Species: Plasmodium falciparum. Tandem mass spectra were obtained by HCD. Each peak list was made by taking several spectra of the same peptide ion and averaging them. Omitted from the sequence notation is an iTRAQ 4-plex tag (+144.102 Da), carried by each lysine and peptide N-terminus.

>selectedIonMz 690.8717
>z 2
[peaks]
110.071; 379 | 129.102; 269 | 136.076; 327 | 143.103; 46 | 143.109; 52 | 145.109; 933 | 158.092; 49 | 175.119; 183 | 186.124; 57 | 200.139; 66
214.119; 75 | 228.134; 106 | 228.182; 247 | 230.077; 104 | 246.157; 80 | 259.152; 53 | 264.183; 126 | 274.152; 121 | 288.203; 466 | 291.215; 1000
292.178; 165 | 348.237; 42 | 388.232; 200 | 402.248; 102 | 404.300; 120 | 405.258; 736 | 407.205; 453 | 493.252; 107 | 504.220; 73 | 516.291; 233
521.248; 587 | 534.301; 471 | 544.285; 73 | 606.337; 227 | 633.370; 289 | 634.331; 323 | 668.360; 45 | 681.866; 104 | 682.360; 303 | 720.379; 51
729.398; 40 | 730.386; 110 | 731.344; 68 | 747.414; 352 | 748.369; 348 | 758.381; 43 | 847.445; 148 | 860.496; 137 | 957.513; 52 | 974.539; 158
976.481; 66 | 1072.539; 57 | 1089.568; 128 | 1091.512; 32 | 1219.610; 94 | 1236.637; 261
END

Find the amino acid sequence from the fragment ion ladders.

The 2+ precursor at m/z 690.8717 corresponds to a neutral mass of 1379.729 Da.

y series, read from the C-terminus, starting from water plus a proton (19.018):
y1 291.215: +272.197 = K(+144.10)
y2 405.258: +114.043 = N
y3 534.301: +129.043 = E
y4 633.370: +99.069 = V
y5 747.414: +114.044 = N
y6 860.496: +113.082 = L/I
y7 974.539: +114.043 = N
y8 1089.568: +115.029 = D
Whole peptide (MH+) minus the last y ion: 291.17 = F with the terminal +144.10

The b ions, taken from the N-terminus, build up from a proton (1.007):
b1 292.178: +291.171 = F with the terminal +144.10
b2 407.205: +115.027 = D
b3 521.248: +114.043 = N
b4 634.331: +113.083 = L/I
b5 748.369: +114.038 = N
b6 847.445: +99.076 = V
b7 976.481: +129.036 = E
Final b -> MH+ less water: 386.24 = a gap that fits K(+144.10) + N (order open)

Calculated mass 1379.729 Da; matched peptide FDNLNVENK. Caveat: nothing in these steps tells L from I.

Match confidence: high, 99%
Fragment matches: 291.215: y1; 405.258: y2; 534.301: y3; 633.370: y4; 747.414: y5; 860.496: y6; 974.539: y7; 1089.568: y8; 292.178: b1; 407.205: b2; 521.248: b3; 634.331: b4; 748.369: b5; 847.445: b6; 976.481: b7; 388.232: y2-NH3; 516.291: y3-H2O; 729.398: y5-H2O; 957.513: y7-NH3; 504.220: b3-NH3; 731.344: b5-NH3; 264.183: a1; 493.252: a3; 606.337: a4; 720.379: a5; 681.866: prec-H2O++; 682.360: prec-NH3++; 186.124: int(NV-CO); 200.139: int(NL-CO); 214.119: int(NV); 228.134: int(NL); 230.077: int(DN); 145.109: whole tag